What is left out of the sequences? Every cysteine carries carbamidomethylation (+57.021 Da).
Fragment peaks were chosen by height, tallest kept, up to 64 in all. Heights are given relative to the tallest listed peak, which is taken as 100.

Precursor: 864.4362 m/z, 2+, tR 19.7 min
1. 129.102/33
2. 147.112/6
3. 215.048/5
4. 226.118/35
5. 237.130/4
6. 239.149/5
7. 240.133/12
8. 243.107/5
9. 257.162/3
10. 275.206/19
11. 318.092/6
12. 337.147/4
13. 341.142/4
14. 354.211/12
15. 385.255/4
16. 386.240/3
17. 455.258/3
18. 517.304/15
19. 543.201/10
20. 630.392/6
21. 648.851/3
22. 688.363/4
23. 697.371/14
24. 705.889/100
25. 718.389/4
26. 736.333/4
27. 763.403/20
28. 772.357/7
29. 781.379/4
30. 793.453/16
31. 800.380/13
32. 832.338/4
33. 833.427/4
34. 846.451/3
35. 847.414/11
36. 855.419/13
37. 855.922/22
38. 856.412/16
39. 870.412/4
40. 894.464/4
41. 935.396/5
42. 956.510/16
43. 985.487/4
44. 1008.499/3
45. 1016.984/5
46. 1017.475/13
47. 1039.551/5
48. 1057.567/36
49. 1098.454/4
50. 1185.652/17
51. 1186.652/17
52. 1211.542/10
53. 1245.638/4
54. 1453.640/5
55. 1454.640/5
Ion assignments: y1-H2O (129.102) | y1 (147.112) | PQ internal (226.118) | NQ internal (243.107) | y2 (275.206) | b3 (318.092) | DPQ internal (341.142) | PQK internal (354.211) | y3-H2O (385.255) | y3-NH3 (386.240) | PQKT internal (455.258) | y4 (517.304) | b5 (543.201) | y5 (630.392) | y10-NH3++ (648.851) | y11-NH3++ (697.371) | y11++ (705.889) | y12++ (763.403) | b7 (772.357) | PQKTYY internal (781.379) | y6 (793.453) | p-H2O++ (855.419) | p-NH3++ (855.922) | b8 (935.396) | y7 (956.510) | y8-H2O (1039.551) | y8 (1057.567) | b9 (1098.454) | y9 (1185.652) | y9 isotope (1186.652) | b10 (1211.542) | b12 (1453.640) | b12 isotope (1454.640)
ID: SDDPQKTYYLNQKK [99%]
Formula: C76H118N20O26; Precursor mass error: +3.0 ppm; Bonds covered: 10 of 13; From protein: Heat shock protein 83 (100114164, A0A7M7G1R4); Protein positions: 671-684; Protein's organism: Nasonia vitripennis; Measured neutral mass: 1726.858 Da; Residues the ladder does not order: S1-D2, P4-Q5, N11-Q12

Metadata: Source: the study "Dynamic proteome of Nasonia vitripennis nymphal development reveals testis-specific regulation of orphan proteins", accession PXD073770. Material from Nasonia vitripennis was analysed. Protease for the digest: trypsin. MS/MS acquired on Q Exactive HF.